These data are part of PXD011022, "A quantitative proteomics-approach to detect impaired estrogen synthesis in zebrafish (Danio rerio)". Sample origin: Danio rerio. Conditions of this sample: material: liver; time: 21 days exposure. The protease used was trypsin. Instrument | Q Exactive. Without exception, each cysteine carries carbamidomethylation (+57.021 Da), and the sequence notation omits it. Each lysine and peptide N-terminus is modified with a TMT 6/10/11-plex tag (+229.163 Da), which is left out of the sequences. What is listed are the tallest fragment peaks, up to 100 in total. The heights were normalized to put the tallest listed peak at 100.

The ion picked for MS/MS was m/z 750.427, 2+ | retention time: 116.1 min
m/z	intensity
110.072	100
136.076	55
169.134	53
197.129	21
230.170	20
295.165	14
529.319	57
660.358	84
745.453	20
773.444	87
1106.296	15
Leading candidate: LADMLHVPVYL (favoured)
Fragment annotation: 110.072 H immonium | 136.076 Y immonium | 169.134 int(VP-CO) | 197.129 int(VP) | 230.170 whole tag | 295.165 y2 | 529.319 b3 | 660.358 b4 | 745.453 a5 | 773.444 b5